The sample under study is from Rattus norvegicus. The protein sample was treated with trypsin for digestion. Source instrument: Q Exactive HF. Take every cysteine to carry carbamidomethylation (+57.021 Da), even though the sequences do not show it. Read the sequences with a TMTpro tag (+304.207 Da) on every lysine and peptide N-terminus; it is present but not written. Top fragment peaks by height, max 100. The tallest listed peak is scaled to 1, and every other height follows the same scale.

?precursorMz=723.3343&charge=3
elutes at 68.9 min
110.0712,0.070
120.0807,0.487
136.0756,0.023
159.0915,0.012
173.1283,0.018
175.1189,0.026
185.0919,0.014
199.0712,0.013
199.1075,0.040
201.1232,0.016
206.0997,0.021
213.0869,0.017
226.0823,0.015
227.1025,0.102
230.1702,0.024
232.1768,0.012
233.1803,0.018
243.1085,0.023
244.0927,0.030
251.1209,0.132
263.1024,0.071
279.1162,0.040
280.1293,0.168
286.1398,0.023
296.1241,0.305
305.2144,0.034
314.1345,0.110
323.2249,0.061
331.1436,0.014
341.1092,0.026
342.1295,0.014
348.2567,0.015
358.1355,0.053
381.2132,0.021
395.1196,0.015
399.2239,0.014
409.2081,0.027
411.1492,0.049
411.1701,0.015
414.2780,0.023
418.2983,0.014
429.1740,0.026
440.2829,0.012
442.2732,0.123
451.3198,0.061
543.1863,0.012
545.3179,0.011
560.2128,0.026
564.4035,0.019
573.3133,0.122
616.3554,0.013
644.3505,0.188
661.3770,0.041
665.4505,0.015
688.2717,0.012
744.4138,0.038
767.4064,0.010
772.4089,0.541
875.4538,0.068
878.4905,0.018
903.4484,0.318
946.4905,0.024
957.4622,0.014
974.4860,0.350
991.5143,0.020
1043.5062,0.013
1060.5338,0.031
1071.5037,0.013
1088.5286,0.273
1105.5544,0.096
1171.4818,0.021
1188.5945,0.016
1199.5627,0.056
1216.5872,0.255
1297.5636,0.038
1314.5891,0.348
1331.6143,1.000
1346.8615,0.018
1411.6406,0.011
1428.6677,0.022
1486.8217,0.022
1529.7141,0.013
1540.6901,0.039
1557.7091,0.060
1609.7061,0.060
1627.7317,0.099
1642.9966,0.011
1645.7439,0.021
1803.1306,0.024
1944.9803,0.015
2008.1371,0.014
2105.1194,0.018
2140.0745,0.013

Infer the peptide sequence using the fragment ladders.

Given a precursor m/z of 723.3343 and a charge of 3+, the neutral mass equals 2166.981 Da.

Reading the b ions from the N-terminus, with a proton (1.007) as the start:
b1 442.2732: +441.2659 = H with the terminal +304.21
b2 573.3133: +131.0401 = M
b3 644.3505: +71.0372 = A
b4 772.4089: +128.0584 = Q
b5 903.4484: +131.0395 = M
b6 974.4860: +71.0376 = A
b7 1088.5286: +114.0426 = N
b8 1216.5872: +128.0586 = Q
b9 1331.6143: +115.0271 = D
b10 1428.6677: +97.0534 = P
b11 1557.7091: +129.0414 = E
MH+ - H2O - last b ion: 592.27 = a gap, left open

From these steps alone: HMAQMANQDPE[592.27].

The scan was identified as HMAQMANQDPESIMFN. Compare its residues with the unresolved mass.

Gap 592.27 -> SIMFN (592.268)
Calculated mass 2166.982 Da; observed 2166.981 Da.

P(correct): 99%
Annotation: b9 at 1331.6143, b4 at 772.4089, immonium F at 120.0807, b6 at 974.4860, b9-NH3 at 1314.5891, b5 at 903.4484, int. PES-H2O at 296.1241, b7 at 1088.5286, b8 at 1216.5872, b3 at 644.3505, y2 at 280.1293, int. MF-CO at 251.1209, b1 at 442.2732, b2 at 573.3133, int. PES at 314.1345, int. PE at 227.1025, y2-NH3 at 263.1024, immonium H at 110.0712, a5 at 875.4538, b11 at 1557.7091, b8-NH3 at 1199.5627, int. NQD at 358.1355, int. PE-CO at 199.1075, int. MF at 279.1162, b11-NH3 at 1540.6901, a4 at 744.4138, cleaved tag at 305.2144, a7 at 1060.5338, int. QD at 244.0927, int. ANQD at 429.1740, a6 at 946.4905, int. NQ at 243.1085, a1 at 414.2780, b10 at 1428.6677, int. SI-CO at 173.1283, int. DP at 213.0869, int. SI at 201.1232, a8 at 1188.5945, y3 at 411.1701, b6-NH3 at 957.4622, int. DPE at 342.1295, int. DP-CO at 185.0919, int. MAQ at 331.1436, a3 at 616.3554, a11 at 1529.7141, b7-NH3 at 1071.5037, a2 at 545.3179, b10-NH3 at 1411.6406